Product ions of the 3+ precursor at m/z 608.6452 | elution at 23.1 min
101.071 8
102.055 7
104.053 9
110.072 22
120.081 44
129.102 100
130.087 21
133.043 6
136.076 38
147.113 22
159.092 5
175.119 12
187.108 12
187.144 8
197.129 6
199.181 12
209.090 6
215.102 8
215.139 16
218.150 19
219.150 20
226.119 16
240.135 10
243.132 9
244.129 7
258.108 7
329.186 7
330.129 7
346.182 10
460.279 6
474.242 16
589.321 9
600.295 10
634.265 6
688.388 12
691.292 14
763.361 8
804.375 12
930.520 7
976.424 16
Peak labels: E immonium at 102.055, M immonium at 104.053, y1-H2O at 129.102, y1-NH3 at 130.087, Y immonium at 136.076, y1 at 147.113, y2 at 218.150, b2-H2O at 226.119, b2 at 244.129, internal DAA at 258.108, y3-H2O at 329.186, internal DVD at 330.129, y4 at 460.279, y5 at 589.321, b6 at 600.295, y6 at 688.388, b7 at 763.361, y8 at 930.520
Possible sequences:
1. KDVDAAYMNKVELEAK (prob. 0.70)
2. KDVDAAYMNKVELQ(deam)AK (prob. 0.20)
Observed mass: 1822.914 Da

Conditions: The sample is from Homo sapiens. Experimental condition: strain: HUVEC (primary human umbilical vein endothelial cells); material: cell culture supernatant (secretome); treatment: interleukin-1 beta; method: shotgun LC-MS/MS, Q Exactive. enzyme=trypsin. Fragmentation technique: HCD.